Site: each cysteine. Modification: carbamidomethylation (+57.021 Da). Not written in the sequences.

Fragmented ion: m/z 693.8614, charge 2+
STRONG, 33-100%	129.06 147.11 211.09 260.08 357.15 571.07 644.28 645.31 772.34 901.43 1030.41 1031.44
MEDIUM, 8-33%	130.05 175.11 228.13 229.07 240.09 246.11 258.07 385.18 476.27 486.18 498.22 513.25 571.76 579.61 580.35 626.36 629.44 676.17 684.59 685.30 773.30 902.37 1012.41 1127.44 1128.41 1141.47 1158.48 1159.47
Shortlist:
1. (+42.01)-SVQEEKPASELK 99%
Elemental formula: C59H99N15O23
Monoisotopic mass: 1385.7038 Da
Precursor error: +3.2 ppm
Bond coverage: 9 of 11
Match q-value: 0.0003
Source protein: PurE domain-containing protein (A0A913XJA6)
Location: 2-13
Neutral mass: 1385.708 Da
Explained peaks:
| m/z | ion |
|---|---|
| 147.11 | y1 +K |
| 260.08 | y2 +L |
| 476.27 | y4 +SE |
| 644.28 | y6 +PA |
| 772.34 | y7 +K |
| 901.43 | y8 +E |
| 1030.41 | y9 +E |
| 1158.48 | y10 +Q |
| 629.44 | y11^2+ +V |
| 229.07 | b2 +(+42.01)-SV |
| 357.15 | b3 +Q |
| 486.18 | b4 +E |
| 1127.44 | b10 |
| 129.06 | y1-18 |
| 626.36 | y6-18 |
| 1012.41 | y9-18 |
| 1141.47 | y10-17 |
| 211.09 | b2-18 |
| 684.59 | p-18^2+ |
| 645.31 | y6 isotope |
| 773.30 | y7 isotope |
| 902.37 | y8 isotope |
| 1031.44 | y9 isotope |
| 1128.41 | b10 isotope |
| 1159.47 | y10 isotope |

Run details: Material from Exaiptasia diaphana was analysed. The sample: material: host tissue fraction (symbionts removed). The digesting enzyme was trypsin. The instrument in this experiment was Orbitrap Fusion Lumos; ions were fragmented by HCD. MS2 resolution: low (0.5 m/z tolerance).